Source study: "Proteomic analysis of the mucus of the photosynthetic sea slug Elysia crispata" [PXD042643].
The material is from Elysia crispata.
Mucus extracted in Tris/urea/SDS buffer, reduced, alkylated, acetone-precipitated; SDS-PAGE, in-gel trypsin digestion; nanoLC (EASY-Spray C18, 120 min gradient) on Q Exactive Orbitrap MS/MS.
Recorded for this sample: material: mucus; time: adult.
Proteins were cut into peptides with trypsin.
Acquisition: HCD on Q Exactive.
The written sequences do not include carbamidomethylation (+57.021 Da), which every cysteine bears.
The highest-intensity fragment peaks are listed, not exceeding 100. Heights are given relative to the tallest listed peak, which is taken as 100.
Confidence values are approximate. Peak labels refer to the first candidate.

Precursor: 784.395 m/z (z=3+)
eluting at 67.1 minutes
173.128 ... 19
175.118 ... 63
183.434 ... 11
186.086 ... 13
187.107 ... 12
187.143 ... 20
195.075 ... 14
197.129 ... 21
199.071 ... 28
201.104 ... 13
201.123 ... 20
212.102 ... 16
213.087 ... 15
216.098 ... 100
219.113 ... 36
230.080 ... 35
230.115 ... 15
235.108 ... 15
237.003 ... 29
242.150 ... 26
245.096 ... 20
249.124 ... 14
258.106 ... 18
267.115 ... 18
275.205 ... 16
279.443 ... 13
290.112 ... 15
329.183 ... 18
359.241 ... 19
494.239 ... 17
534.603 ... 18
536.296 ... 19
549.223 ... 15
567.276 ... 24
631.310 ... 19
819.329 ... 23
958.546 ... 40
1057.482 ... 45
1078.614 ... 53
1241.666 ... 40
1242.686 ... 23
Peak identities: y1 (175.118); int. GGA (186.086); b2-NH3 (199.071); b2 (216.098); b3 (329.183); y3 (359.241); y11 (1078.614); y12 (1241.666)
Peptide candidates:
1. SQIQEFVDYYGGAGVQHIAIR, highly likely, 90%
Molecular formula: C106H159N29O32
Monoisotopic mass: 2350.1706 Da
Explained intensity: 33%
Backbone bonds with an ion: 6 of 20
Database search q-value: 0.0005
Precursor neutral mass: 2350.163 Da
Order taken from the database: S1-Q2, Q4-Y9, G11-I18, A19-I20